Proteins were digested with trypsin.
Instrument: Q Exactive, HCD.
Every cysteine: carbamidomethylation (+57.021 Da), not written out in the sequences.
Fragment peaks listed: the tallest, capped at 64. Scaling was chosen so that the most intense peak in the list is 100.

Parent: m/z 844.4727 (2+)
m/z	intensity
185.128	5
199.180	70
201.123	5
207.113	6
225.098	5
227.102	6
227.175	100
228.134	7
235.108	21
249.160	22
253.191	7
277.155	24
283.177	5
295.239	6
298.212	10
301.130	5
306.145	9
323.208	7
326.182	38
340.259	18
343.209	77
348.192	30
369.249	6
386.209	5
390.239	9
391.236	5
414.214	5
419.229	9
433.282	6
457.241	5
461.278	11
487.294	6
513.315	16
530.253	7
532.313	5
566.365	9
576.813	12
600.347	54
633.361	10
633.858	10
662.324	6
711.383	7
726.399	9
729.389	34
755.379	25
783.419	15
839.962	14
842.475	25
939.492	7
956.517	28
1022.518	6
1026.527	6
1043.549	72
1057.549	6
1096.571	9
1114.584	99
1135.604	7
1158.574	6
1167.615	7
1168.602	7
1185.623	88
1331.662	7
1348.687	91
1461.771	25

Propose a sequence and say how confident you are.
{"LLIYAASNLESGIPAR": "confident"}

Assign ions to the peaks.
199.180 -> a2, 207.113 -> internal YA-CO, 227.175 -> b2, 228.134 -> internal NL, 235.108 -> internal YA, 249.160 -> internal IY-CO, 277.155 -> internal IY, 306.145 -> internal YAA, 326.182 -> y3-NH3, 340.259 -> b3, 343.209 -> y3, 348.192 -> internal IYA, 390.239 -> internal LIY, 419.229 -> internal IYAA, 461.278 -> internal LIYA, 513.315 -> y5, 600.347 -> y6, 711.383 -> y7-H2O, 729.389 -> y7, 842.475 -> y8, 939.492 -> y9-NH3, 956.517 -> y9, 1026.527 -> y10-NH3, 1043.549 -> y10, 1096.571 -> y11-H2O, 1114.584 -> y11, 1167.615 -> y12-H2O, 1168.602 -> y12-NH3, 1185.623 -> y12, 1331.662 -> y13-NH3, 1348.687 -> y13, 1461.771 -> y14

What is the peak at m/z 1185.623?
m/z: 1185.623 | Ion: y12 | Description: the last 12 residues (AASNLESGIPAR), charge 1+

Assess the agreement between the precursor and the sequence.
Calc. m/z 844.4725, error +0.2 ppm.

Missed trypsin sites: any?
Zero missed sites.